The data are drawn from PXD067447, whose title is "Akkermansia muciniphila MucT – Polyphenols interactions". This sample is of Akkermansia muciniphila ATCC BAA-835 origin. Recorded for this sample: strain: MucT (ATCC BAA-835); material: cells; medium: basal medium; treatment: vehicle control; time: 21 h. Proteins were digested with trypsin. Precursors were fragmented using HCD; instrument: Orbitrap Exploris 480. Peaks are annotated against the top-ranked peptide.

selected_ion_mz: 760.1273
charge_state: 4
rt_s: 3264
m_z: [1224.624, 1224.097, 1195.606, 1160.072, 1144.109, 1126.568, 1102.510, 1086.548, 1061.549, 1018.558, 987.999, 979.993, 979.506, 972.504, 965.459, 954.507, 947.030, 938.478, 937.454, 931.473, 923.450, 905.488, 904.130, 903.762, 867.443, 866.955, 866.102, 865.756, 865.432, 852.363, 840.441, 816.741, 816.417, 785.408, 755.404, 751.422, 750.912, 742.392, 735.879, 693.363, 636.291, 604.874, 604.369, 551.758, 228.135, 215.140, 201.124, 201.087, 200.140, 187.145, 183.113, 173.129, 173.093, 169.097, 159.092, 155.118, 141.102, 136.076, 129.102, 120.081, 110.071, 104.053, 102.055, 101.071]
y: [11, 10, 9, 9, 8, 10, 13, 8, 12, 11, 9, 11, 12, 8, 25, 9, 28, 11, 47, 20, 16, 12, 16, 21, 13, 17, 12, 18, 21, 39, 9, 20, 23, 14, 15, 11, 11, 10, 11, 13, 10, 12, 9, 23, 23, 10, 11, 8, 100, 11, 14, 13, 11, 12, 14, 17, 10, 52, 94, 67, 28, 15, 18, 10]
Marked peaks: 636.29 is y5, 852.36 is y7, 1102.51 is y9, 551.76 is y9^2, 693.36 is y12^2, 979.51 is y17^2, 1086.55 is y19^2, 1160.07 is y20^2, 1195.61 is y21^2, 1224.10 is y22^2, 816.42 is y22^3, 865.43 is y23^3, 903.76 is y24^3, 937.45 is y25^3, 228.14 is b2, 965.46 is b9, 200.14 is a2, 187.15 is internal-IT-CO, 215.14 is internal-IT, 104.05 is imm M, 110.07 is imm H, 120.08 is imm F, 159.09 is imm W
Sequence: NITDFGAFVDLRGMDGLLHITDMSWGR
Chance of being right: 0.99
Modifications: none
Calculated mass: 3036.4586 Da
Precursor error: +7.1 ppm
Cleavages seen: 13 of 26
From protein: 30S ribosomal protein S1 (Amuc_0247, B2UME1)
Residues: 195-221